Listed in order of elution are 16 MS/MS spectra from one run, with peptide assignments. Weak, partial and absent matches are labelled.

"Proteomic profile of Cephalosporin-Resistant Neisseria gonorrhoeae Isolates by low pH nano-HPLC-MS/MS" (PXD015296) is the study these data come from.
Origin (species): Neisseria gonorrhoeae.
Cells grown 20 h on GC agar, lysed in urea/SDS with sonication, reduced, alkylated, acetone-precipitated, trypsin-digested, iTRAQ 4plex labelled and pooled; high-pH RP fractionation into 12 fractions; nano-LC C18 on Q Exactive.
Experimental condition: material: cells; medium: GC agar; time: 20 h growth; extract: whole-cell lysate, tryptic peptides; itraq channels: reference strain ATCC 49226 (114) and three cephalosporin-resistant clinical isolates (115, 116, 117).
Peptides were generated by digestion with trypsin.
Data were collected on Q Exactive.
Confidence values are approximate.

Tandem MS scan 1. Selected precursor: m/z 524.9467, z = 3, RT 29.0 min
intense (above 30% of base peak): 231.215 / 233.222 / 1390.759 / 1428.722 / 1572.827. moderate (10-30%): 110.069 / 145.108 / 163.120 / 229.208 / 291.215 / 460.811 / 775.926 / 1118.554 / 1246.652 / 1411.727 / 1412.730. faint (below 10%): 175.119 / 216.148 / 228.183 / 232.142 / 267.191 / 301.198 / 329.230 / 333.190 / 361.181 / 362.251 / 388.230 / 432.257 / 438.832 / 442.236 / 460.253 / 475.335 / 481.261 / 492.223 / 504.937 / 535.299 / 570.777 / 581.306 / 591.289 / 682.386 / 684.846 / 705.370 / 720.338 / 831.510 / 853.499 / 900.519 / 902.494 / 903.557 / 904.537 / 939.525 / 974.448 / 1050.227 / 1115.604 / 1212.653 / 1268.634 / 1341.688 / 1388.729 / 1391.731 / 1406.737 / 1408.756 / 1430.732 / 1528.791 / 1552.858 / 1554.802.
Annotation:
175.119,y1 +R
460.253,y4 +PST
831.510,y6 +VK(+144.10)
1212.653,y9 +MVE(+21.98)
1341.688,y10 +E
232.142,b1 +(+144.10)-S
361.181,b2 +E
492.223,b3 +M
591.289,b4 +V
442.236,y4-H2O
333.190,a2
1572.827,parent
145.108,whole tag
Rank 1: (+144.10)-SEMVEVK(+144.10)PSTR with a sodium ion in place of a proton (+21.982 Da); the site is not settled [about even, 40%] or none of these [about even, 60%]

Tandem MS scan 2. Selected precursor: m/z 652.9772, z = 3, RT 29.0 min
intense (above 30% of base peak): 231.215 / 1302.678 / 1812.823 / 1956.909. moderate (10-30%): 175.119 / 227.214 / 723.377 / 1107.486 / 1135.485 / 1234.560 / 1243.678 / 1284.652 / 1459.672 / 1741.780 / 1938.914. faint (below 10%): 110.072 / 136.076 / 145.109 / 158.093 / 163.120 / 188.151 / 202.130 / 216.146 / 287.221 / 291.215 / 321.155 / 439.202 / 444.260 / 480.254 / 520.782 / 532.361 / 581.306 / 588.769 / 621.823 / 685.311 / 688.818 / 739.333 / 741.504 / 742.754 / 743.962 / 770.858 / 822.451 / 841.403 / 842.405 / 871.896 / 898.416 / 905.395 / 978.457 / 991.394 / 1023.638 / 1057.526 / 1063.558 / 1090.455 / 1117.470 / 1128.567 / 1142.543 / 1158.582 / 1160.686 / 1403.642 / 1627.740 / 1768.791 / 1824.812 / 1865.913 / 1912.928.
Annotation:
175.119,y1 +R
480.254,y4 +AAY
581.306,y5 +T
723.377,y7 +AA
822.451,y8 +V
1403.642,y13
770.858,y14²⁺ +H
1627.740,y15 +S
1741.780,y16 +N
216.146,b1 +(+144.10)-A
1135.485,b9
1234.560,b10 +V
688.818,b12²⁺ +AA
739.333,b13²⁺ +T
158.093,y1-NH3
321.155,y2-NH3
1117.470,b9-H2O
1459.672,b13-H2O
188.151,a1
1107.486,a9
110.072,imm(H)
136.076,imm(Y)
145.109,whole tag
Rank 1: (+144.10)-ANSHNSQTEVAATAAYR, carrying a sodium ion in place of a proton (+21.982 Da) at an undetermined site [highly likely, 90%]

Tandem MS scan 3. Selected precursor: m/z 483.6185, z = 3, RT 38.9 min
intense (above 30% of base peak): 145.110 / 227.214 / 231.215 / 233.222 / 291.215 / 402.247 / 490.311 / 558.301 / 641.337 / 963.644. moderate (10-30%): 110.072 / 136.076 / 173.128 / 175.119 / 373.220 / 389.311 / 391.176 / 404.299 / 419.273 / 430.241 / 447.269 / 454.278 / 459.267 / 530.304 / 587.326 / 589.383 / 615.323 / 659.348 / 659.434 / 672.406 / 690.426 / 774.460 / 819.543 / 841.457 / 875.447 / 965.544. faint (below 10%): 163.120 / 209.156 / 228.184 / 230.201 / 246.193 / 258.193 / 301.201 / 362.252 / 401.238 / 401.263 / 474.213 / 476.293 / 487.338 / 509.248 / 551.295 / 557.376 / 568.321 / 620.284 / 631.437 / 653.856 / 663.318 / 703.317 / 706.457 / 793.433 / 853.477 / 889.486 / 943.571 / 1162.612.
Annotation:
291.215,y1 +K(+144.10)
419.273,y2 +Q
490.311,y3 +A
589.383,y4 +V
690.426,y5 +T
258.193,b1 +(+144.10)-L
373.220,b2 +D
430.241,b3 +G
558.301,b4 +Q
659.348,b5 +T
401.263,y2-H2O
641.337,b5-H2O
841.457,b7-H2O
230.201,a1
402.247,a3
530.304,a4
401.238,int(TVTV)
145.110,whole tag
Rank 1: (+144.10)-LDGQTVTVAQK(+144.10) with an M+1 precursor [almost certain, 99%]

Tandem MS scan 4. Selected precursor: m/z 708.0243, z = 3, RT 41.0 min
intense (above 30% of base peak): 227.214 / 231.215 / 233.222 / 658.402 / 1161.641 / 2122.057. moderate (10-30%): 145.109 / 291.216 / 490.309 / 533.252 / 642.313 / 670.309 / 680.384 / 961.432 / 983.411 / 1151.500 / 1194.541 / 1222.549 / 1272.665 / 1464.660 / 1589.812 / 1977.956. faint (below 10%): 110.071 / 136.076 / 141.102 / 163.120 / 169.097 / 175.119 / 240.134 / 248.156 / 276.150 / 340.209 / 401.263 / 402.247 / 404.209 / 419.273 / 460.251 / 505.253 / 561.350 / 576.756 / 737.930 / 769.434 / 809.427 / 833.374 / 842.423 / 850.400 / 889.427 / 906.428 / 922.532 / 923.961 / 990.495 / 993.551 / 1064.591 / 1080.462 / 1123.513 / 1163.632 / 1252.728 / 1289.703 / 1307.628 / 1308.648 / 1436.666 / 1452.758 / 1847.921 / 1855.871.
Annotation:
291.216,y1 +K(+144.10)
419.273,y2 +Q
490.309,y3 +A
561.350,y4 +A
658.402,y5 +P
809.427,y6 +E(+21.98)
993.551,y8 +AI
1064.591,y9 +A
1161.641,y10 +P
1289.703,y11 +Q
1452.758,y12 +Y
1589.812,y13 +H
923.961,y15²⁺ +QE
276.150,b1 +(+144.10)-M
404.209,b2 +Q
533.252,b3 +E
670.309,b4 +H
833.374,b5 +Y
961.432,b6 +Q
1464.660,b11
401.263,y2-H2O
402.247,y2-NH3
1272.665,y11-NH3
248.156,a1
505.253,a3
642.313,a4
1436.666,a11
2122.057,parent
141.102,int(PA-CO)
169.097,int(PA)
240.134,int(PAA)
110.071,imm(H)
136.076,imm(Y)
145.109,whole tag
Rank 1: (+144.10)-MQEHYQPAAIEPAAQK(+144.10) + a sodium ion in place of a proton (+21.982 Da) (site open) [highly likely, 90%]

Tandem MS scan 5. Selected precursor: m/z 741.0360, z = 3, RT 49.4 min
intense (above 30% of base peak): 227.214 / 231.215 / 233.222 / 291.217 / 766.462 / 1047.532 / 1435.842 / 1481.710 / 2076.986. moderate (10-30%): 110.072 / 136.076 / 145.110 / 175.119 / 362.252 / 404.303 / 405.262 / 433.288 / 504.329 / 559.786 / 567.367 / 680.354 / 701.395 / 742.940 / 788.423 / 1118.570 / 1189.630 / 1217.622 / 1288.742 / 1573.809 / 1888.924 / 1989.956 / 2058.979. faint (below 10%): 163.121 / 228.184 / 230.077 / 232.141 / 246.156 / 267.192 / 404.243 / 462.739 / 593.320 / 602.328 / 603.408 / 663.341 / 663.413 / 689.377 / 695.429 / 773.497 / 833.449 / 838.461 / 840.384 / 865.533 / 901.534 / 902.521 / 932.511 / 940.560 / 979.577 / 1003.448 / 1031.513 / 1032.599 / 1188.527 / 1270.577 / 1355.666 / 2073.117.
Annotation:
291.217,y1 +K(+144.10)
362.252,y2 +A
433.288,y3 +A
593.320,y4 +C(+57.02)
680.354,y5 +S
840.384,y6 +C(+57.02)
1003.448,y7 +Y
932.511,b6
1047.532,b7 +D
1118.570,b8 +A
559.786,b8²⁺
1217.622,b9 +V
1270.577,y10-H2O
689.377,b4-NH3
1189.630,a9
136.076,imm(Y)
145.110,whole tag
Rank 1: (+144.10)-YLEREPDAVYC(+57.02)SC(+57.02)AAK(+144.10) with an M+1 precursor [highly likely, 90%]

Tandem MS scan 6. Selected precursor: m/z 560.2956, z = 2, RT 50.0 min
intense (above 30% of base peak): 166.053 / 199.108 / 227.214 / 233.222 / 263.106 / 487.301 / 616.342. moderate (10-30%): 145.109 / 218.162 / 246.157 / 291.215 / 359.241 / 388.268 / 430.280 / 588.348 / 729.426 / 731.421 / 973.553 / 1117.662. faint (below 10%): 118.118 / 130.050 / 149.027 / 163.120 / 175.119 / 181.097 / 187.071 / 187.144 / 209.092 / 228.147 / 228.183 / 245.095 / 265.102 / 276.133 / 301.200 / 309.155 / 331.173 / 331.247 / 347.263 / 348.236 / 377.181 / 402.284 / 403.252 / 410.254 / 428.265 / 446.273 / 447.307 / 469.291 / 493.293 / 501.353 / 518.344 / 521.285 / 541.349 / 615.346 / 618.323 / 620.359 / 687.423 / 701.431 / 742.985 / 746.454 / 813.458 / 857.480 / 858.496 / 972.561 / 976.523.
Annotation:
166.053,y1 +M(+15.99)
263.106,y2 +P
246.157,b1 +(+144.10)-T
359.241,b2 +L
430.280,b3 +A
487.301,b4 +G
616.342,b5 +E
729.426,b6 +I
857.480,b7 +Q
199.108,y2-CH4SO
245.095,y2-H2O
469.291,b4-H2O
218.162,a1
331.247,a2
402.284,a3
588.348,a5
701.431,a6
187.071,int(GE)
145.109,whole tag
Rank 1: (+144.10)-TLAGEIQPM(+15.99) [almost certain, 99%]

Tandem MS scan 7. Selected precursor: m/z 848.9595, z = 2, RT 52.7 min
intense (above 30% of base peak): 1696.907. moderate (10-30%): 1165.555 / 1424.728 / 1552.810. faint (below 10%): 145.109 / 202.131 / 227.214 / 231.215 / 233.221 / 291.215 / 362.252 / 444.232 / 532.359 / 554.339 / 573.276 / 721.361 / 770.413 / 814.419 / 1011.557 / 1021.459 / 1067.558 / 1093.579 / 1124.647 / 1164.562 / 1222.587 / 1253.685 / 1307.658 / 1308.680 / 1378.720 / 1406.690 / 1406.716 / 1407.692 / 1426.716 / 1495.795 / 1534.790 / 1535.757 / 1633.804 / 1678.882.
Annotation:
291.215,y1 +K(+144.10)
362.252,y2 +A
532.359,y4 +GI
770.413,y6 +TD(+21.98)
1011.557,y8 +QL
1124.647,y9 +I
1253.685,y10 +E
1495.795,y13 +AGN
202.131,b1 +(+144.10)-G
444.232,b4 +AGN
573.276,b5 +E
814.419,b7 +IQ
1165.555,b10 +LTD(+21.98)
1222.587,b11 +G
1406.690,b13 +IA
1696.907,parent
145.109,whole tag
Rank 1: (+144.10)-GAGNEIQLTDGIAK(+144.10) with a sodium ion in place of a proton (+21.982 Da) (unlocalised) [highly likely, 90%]

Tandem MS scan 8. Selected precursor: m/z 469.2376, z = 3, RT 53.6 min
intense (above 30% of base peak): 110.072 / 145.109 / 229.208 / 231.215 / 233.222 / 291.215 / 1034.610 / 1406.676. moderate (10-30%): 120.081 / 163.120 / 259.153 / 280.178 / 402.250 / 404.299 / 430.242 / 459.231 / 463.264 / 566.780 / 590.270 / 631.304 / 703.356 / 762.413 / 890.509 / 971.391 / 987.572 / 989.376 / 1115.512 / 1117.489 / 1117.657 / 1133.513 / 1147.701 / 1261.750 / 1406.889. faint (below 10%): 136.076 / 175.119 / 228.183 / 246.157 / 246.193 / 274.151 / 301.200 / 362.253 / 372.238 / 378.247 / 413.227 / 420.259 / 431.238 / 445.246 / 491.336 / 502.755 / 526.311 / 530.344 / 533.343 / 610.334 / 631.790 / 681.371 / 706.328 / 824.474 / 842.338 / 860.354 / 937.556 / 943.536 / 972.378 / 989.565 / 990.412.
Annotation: no ion series assigned
Rank 1: not identified

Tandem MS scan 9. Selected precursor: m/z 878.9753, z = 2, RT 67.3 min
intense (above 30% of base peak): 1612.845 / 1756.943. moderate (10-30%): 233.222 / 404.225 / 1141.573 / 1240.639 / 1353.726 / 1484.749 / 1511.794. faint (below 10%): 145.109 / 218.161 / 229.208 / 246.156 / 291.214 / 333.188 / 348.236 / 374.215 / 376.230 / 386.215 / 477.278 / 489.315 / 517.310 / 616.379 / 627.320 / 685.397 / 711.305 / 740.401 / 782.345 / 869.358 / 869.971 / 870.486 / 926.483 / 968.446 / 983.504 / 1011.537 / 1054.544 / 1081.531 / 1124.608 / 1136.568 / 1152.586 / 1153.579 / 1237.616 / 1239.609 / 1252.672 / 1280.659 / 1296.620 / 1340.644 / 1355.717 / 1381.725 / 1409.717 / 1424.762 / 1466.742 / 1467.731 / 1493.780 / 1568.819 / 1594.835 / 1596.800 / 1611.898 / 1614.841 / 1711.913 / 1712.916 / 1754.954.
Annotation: no ion series assigned
Rank 1: not identified

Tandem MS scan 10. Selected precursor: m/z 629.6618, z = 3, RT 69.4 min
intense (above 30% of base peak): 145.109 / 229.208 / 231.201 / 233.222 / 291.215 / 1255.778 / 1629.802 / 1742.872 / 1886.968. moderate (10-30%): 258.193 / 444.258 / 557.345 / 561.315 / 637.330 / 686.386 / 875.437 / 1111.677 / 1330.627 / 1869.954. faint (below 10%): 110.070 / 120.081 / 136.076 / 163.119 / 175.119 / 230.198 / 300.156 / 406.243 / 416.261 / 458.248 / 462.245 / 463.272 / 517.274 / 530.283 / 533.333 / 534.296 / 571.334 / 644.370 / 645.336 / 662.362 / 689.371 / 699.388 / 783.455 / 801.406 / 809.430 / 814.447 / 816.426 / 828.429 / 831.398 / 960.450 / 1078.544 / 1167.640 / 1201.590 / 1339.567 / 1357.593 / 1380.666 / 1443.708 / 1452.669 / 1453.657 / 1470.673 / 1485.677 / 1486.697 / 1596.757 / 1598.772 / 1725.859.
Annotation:
291.215,y1 +K(+144.10)
406.243,y2 +D
534.296,y3 +Q
662.362,y4 +Q
809.430,y5 +F
960.450,y6 +E(+21.98)
1201.590,y8 +QI
1330.627,y9 +E
1443.708,y10 +I
1629.802,y12 +GE
258.193,b1 +(+144.10)-L
444.258,b3 +GE
557.345,b4 +I
686.386,b5 +E
814.447,b6 +Q
1078.544,b8 +IE(+21.98)
1596.757,b12
517.274,y3-NH3
645.336,y4-NH3
230.198,a1
416.261,a3
1886.968,parent
300.156,int(GEI)
120.081,imm(F)
145.109,whole tag
Rank 1: (+144.10)-LGEIEQIEFQQDK(+144.10) + a sodium ion in place of a proton (+21.982 Da) (site open) [highly likely, 90%]

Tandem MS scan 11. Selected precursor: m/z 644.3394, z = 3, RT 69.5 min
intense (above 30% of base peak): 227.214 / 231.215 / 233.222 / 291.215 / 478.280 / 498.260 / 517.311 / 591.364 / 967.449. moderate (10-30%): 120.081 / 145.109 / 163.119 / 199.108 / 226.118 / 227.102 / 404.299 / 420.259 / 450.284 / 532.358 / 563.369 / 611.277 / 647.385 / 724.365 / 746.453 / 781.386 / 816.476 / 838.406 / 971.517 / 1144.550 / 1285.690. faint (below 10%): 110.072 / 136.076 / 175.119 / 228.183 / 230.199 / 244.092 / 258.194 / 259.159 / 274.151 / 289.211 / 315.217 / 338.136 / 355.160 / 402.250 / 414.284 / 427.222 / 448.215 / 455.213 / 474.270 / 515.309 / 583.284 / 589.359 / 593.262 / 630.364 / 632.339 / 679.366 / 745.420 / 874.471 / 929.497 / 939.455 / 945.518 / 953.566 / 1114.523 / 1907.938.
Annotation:
291.215,y1 +K(+144.10)
404.299,y2 +I
532.358,y4 +GA
647.385,y5 +N(+0.98)
746.453,y6 +V
274.151,b1 +(+144.10)-E
448.215,b3 +SS
611.277,b4 +Y
724.365,b5 +L
781.386,b6 +G
838.406,b7 +G
967.449,b8 +E
1114.523,b9 +F
630.364,y5-NH3
474.270,y8-NH3²⁺
583.284,a4
939.455,a8
244.092,int(GGE)
338.136,int(SSY)
120.081,imm(F)
136.076,imm(Y)
145.109,whole tag
Rank 1: (+144.10)-ESSYLGGEFAVN(+0.98)GAIK(+144.10) [highly likely, 90%]

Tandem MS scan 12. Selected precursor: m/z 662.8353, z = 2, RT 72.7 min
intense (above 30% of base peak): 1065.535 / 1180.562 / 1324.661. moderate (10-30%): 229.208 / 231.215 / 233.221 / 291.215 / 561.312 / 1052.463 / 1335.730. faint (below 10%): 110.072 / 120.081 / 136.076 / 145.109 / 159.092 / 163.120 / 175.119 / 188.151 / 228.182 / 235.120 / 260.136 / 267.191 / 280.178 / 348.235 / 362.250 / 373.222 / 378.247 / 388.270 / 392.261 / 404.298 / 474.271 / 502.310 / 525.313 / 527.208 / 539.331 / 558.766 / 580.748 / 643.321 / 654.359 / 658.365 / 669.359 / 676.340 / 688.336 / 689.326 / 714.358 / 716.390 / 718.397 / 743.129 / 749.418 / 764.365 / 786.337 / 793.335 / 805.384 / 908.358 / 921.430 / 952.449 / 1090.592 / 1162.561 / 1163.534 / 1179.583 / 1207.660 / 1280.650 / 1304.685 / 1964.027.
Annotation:
291.215,y1 +K(+144.10)
392.261,y2 +T
539.331,y3 +F
654.359,y4 +D
805.384,y5 +E(+21.98)
952.449,y6 +F
1065.535,y7 +L
260.136,b1 +(+144.10)-D
373.222,b2 +L
786.337,b5 +FE(+21.98)D
1324.661,parent
527.208,int(LFE(+21.98)D)
120.081,imm(F)
145.109,whole tag
Rank 1: (+144.10)-DLFEDFTK(+144.10) plus a sodium ion in place of a proton (+21.982 Da), site not determined [highly likely, 90%]

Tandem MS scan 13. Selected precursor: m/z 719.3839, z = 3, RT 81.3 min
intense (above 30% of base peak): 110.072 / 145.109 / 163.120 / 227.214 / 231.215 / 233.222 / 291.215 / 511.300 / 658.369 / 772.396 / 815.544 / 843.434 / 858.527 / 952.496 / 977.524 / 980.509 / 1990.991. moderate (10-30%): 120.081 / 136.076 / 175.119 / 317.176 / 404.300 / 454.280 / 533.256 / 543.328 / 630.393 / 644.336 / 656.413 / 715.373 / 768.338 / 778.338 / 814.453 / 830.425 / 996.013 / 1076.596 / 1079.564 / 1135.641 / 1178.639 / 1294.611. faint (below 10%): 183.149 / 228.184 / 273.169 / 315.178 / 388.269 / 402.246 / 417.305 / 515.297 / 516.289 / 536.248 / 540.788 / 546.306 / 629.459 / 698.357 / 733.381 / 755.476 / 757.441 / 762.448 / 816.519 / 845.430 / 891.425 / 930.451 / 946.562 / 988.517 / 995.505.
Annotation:
291.215,y1 +K(+144.10)
454.280,y2 +Y
511.300,y3 +G
658.369,y4 +F
757.441,y5 +V
814.453,y6 +G
977.524,y7 +Y
1076.596,y8 +V
273.169,b1 +(+144.10)-Q
515.297,b3 +LE
644.336,b4 +E
715.373,b5 +A
772.396,b6 +G
843.434,b7 +A
1079.564,b9 +HV
1178.639,b10 +V
698.357,b5-NH3
110.072,imm(H)
120.081,imm(F)
136.076,imm(Y)
145.109,whole tag
Rank 1: (+144.10)-QLEEAGAHVVYGVFGYK(+144.10) with an M+1 precursor [almost certain, 99%]

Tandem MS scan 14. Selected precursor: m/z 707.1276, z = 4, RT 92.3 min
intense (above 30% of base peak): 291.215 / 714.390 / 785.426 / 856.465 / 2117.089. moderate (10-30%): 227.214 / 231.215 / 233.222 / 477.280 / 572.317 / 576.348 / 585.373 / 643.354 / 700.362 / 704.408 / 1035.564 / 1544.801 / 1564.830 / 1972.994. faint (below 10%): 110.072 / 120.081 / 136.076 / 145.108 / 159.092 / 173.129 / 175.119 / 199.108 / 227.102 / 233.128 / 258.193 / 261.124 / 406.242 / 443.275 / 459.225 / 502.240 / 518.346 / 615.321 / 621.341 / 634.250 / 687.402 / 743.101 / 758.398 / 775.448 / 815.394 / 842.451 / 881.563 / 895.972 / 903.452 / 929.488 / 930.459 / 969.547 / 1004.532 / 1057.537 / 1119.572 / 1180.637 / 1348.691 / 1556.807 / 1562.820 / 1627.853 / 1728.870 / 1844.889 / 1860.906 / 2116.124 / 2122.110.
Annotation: no ion series assigned
Rank 1: unknown

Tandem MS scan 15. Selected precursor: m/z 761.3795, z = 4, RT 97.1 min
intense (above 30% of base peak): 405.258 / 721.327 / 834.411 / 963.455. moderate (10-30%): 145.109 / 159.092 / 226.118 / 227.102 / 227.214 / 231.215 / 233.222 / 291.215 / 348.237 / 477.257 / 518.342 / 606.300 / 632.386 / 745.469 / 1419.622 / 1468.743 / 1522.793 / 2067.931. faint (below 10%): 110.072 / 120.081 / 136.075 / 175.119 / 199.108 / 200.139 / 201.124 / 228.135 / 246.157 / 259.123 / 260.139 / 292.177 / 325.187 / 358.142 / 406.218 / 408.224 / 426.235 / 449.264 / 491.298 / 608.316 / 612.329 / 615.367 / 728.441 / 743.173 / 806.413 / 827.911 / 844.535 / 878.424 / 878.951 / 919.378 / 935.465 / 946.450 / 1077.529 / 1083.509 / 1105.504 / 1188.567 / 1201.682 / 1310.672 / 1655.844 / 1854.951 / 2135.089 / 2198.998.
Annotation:
291.215,y1 +K(+144.10)
348.237,y2 +G
405.258,y3 +G
518.342,y4 +I
632.386,y5 +N
745.469,y6 +L
844.535,y7 +V
612.329,y10²⁺ +PE(+21.98)M
1468.743,y13 +GTS
1854.951,y16 +VTW
292.177,b1 +(+144.10)-F
406.218,b2 +N
477.257,b3 +A
606.300,b4 +E
721.327,b5 +D
834.411,b6 +I
963.455,b7 +E
1188.567,b9 +PQ
2067.931,b17
728.441,y6-NH3
449.264,a3
806.413,a6
199.108,int(EP-CO)
200.139,int(QV-CO)
201.124,int(VT)
226.118,int(PQ)
227.102,int(EP)
228.135,int(QV)
325.187,int(PQV)
426.235,int(PQVT)
120.081,imm(F)
159.092,imm(W)
145.109,whole tag
Rank 1: (+144.10)-FNAEDIEPQVTWGTSPEMVLNIGGK(+144.10) with a sodium ion in place of a proton (+21.982 Da); the site is not settled [highly likely, 90%]

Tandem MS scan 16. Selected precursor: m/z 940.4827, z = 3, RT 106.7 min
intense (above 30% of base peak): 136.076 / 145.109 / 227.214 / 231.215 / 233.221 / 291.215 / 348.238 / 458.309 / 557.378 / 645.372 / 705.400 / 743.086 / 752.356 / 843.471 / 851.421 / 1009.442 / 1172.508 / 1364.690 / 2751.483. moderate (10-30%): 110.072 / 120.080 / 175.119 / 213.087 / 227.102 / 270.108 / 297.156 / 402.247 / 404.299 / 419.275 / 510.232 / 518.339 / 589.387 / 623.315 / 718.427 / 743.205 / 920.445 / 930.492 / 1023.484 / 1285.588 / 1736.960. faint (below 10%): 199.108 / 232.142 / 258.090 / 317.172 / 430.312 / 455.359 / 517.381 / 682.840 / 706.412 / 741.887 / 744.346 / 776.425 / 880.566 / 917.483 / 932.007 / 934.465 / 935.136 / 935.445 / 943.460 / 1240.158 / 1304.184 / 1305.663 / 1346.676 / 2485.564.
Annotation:
291.215,y1 +K(+144.10)
419.275,y2 +Q
645.372,y4 +PE
843.471,y6 +PT
1305.663,y10
232.142,b1 +(+144.10)-S
510.232,b3 +DY
623.315,b4 +L
752.356,b5 +E
851.421,b6 +V
402.247,y2-NH3
934.465,parent-NH3³⁺
136.076,imm(Y)
145.109,whole tag
Rank 1: (+144.10)-SDYLEVC(+57.02)YLLIYGELPTPEQK(+144.10) with an M+1 precursor [almost certain, 99%]